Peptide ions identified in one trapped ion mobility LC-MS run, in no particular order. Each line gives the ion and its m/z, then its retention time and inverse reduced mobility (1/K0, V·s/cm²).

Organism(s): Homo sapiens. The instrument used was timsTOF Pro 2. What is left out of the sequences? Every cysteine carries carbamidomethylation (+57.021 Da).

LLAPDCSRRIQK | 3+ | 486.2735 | 18.9 min | 0.725
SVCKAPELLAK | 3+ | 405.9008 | 23.4 min | 0.721
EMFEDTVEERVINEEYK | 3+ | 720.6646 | 35.0 min | 0.950
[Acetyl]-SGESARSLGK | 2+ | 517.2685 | 16.6 min | 0.829
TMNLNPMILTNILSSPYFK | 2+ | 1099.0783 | 55.3 min | 1.190
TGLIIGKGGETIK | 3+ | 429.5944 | 25.8 min | 0.795
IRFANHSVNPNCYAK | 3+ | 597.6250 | 23.1 min | 0.816
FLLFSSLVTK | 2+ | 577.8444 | 45.7 min | 0.867
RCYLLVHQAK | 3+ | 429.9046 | 19.8 min | 0.722
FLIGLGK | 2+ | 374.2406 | 35.1 min | 0.723
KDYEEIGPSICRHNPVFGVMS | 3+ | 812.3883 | 34.0 min | 0.920
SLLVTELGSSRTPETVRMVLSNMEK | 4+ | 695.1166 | 42.5 min | 0.930
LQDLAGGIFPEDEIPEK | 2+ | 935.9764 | 39.8 min | 1.128
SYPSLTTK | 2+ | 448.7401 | 22.9 min | 0.766
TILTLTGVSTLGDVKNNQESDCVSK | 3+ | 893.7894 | 36.1 min | 1.062
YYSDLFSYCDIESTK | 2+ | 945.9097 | 38.8 min | 1.098
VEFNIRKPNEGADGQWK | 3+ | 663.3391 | 26.7 min | 0.818
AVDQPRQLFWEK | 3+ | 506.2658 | 30.7 min | 0.758
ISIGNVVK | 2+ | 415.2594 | 28.2 min | 0.724
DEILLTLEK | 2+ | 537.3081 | 37.3 min | 0.838
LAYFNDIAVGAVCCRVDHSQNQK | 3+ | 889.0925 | 33.6 min | 0.994
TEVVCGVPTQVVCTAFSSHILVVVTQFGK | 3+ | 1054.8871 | 51.1 min | 1.150
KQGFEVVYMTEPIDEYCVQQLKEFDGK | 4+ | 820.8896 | 38.2 min | 0.985
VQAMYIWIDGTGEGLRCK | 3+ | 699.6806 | 38.7 min | 0.935
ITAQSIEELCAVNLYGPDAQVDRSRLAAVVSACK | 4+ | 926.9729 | 41.0 min | 1.071
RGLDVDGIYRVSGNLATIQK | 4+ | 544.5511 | 34.6 min | 0.799
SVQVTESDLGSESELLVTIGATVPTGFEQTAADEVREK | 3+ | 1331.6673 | 48.8 min | 1.149
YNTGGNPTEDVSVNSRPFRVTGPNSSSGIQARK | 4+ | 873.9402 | 26.6 min | 0.966
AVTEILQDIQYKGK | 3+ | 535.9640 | 34.2 min | 0.780
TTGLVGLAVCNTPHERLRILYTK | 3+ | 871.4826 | 33.9 min | 1.038
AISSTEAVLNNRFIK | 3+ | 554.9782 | 31.5 min | 0.809
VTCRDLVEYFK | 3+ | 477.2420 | 33.4 min | 0.745
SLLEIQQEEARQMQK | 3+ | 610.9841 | 29.4 min | 0.865
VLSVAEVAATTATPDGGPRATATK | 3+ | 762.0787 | 31.0 min | 0.968